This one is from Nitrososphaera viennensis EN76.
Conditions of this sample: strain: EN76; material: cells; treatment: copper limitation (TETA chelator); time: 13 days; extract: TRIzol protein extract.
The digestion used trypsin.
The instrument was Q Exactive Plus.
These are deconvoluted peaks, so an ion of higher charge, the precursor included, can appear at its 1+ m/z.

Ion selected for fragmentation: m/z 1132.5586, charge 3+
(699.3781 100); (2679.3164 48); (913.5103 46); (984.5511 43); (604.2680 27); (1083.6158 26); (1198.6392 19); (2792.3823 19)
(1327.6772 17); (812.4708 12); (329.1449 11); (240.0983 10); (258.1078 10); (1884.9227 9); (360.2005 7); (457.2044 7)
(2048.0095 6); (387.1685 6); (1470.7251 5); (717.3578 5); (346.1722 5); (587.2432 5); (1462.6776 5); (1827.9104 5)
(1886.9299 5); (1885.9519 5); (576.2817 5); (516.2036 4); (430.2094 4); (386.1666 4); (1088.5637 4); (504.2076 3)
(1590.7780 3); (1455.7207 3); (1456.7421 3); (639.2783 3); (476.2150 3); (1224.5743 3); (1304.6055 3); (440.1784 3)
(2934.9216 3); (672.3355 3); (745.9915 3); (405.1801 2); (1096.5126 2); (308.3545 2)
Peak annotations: y(3) (360.20) | y(6) (699.38) | y(7) (812.47) | y(8) (913.51) | y(9) (984.55) | y(10) (1083.62) | y(11) (1198.64) | y(12) (1327.68) | y(13) (1455.72) | y(16) (1827.91) | y(17) (1884.92) | y(18) (2048.01) | y(19)^2 (1088.56) | y(24) (2679.32) | y(25) (2792.38) | b(3) (329.14) | b(4) (457.20) | b(5) (604.27) | b(6) (717.36) | b(4)-NH3 (440.18) | b(5)-NH3 (587.24) | a(5) (576.28) | internal QE-H2O (240.10) | internal QE (258.11) | internal QEQ (386.17) | internal EQF-H2O (387.17) | internal EQF (405.18) | internal GPFQ (430.21) | internal DMTK (476.22)
Hits:
#1 AQEQFIGVDMTKYGPFQQEDVATLPLENAR, firm, 99%
Modified residues: none; Formula: C150H231N39O49S; Intensity explained: 89%; Backbone bonds with an ion: 17 of 29; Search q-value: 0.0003; Organism: Nitrososphaera viennensis; Neutral mass: 3394.654 Da; Order not fixed by the main ion series: A1-E3, G7-T11, P15-Q17, P25-E27, N28-R30